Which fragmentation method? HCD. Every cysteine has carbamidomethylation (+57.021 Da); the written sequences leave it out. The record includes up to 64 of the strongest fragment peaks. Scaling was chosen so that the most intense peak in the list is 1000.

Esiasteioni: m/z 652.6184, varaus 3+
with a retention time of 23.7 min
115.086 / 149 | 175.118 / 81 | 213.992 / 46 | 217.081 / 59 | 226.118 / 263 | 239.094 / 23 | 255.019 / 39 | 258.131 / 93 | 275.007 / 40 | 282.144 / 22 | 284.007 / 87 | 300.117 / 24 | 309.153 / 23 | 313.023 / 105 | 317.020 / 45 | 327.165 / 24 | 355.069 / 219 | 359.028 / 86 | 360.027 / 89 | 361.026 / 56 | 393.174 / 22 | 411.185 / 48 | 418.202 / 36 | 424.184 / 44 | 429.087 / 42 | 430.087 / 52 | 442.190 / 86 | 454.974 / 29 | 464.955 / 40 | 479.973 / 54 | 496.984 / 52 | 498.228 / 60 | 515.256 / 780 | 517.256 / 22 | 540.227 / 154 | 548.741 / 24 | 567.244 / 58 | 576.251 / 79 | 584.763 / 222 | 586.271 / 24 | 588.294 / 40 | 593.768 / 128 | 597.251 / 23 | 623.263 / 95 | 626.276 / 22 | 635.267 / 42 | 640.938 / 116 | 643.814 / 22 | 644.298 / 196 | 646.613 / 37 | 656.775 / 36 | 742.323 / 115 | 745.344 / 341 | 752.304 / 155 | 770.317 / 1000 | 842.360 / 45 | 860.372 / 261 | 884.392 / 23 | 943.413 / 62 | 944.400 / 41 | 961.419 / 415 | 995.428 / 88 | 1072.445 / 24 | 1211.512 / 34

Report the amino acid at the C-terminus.
That is arginine (R).

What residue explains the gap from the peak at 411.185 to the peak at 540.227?
The spacing comes out at 129.042. That corresponds to glutamate (E), residue mass 129.043.

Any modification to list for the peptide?
The answer is no.

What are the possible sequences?
PPSEETEPQTDTEPNER, 99%

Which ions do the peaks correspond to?
mz,ion
770.317,b(7)
515.256,y(4)
961.419,y(8)
745.344,y(6)
226.118,internal PQ
860.372,y(7)
584.763,y(10)-H2O^2
644.298,y(5)
752.304,b(7)-H2O
540.227,b(5)
593.768,y(10)^2
742.323,a(7)
623.263,b(6)-H2O
258.131,y(4)^2
995.428,b(9)
442.190,internal PQTD
175.118,y(1)
943.413,y(8)-H2O
498.228,y(4)-NH3
217.081,internal SE
411.185,b(4)
842.360,y(7)-H2O
944.400,y(8)-NH3
646.613,prec-H2O^3
418.202,y(3)
1211.512,b(11)
1072.445,y(9)-NH3
327.165,internal PQT
309.153,internal PQT-H2O
393.174,b(4)-H2O
282.144,b(3)

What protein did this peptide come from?
Thioredoxin domain-containing protein 3 (NME8, Q8N427), residues 235 to 251.

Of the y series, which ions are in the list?
y1, y3, y4, y5, y6, y7, y8 and y10.